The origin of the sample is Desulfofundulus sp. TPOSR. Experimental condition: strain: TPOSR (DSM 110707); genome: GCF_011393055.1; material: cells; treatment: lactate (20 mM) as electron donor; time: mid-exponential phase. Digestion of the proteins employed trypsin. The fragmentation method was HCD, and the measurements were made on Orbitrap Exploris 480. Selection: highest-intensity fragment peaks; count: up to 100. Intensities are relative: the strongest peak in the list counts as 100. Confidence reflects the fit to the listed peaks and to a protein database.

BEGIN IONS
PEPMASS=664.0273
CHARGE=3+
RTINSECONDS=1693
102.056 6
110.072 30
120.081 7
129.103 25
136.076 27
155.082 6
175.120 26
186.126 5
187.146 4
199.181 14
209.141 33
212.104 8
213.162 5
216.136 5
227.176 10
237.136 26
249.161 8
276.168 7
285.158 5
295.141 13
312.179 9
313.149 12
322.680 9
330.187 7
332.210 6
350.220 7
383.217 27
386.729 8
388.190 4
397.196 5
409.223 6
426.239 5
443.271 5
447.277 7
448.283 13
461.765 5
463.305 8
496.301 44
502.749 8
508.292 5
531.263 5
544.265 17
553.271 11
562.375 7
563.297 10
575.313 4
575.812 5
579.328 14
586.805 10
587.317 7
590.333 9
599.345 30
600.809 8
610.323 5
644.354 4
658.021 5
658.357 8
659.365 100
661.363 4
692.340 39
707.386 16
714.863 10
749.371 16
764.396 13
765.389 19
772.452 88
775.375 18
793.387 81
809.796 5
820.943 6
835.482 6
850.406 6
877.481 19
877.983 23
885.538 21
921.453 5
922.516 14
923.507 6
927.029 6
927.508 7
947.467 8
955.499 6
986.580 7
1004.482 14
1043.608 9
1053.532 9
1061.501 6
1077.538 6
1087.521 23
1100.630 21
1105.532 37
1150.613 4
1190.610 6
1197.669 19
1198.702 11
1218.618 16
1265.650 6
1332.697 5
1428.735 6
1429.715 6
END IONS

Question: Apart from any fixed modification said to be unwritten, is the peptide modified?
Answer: None to report.

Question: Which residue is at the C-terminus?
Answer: It is arginine (R).

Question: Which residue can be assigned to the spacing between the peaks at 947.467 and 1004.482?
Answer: Measured gap 57.015 versus residue mass 57.021: a match to glycine (G).

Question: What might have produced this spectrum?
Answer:
1. SRGVYETPGGTILYLAHR: firm

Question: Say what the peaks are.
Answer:
y5 659.365
y6 772.452
b7 793.387
y4 496.301
b6 692.340
b11 1105.532
y11(2+) 599.345
immonium H 110.072
immonium Y 136.076
y3 383.217
y1 175.120
b11-H2O 1087.521
y10 1100.630
y7 885.538
y11 1197.669
a7 765.389
b7-H2O 775.375
b11-H2O(2+) 544.265
b12 1218.618
b10 1004.482
int. IL-CO 199.181
b11(2+) 553.271
int. IL 227.176
b5 563.297
y11-H2O(2+) 590.333
y2 312.179
y9 1043.608
b12-H2O(2+) 600.809
parent-NH3(3+) 658.357
y6(2+) 386.729
b9 947.467
b10(2+) 502.749
int. PGG 212.104
y5(2+) 330.187
y8 986.580
immonium E 102.056
int. PG 155.082
a11 1077.538
int. PGGTI 426.239
b7(2+) 397.196
y7(2+) 443.271
parent-H2O(3+) 658.021
b7-H2O(2+) 388.190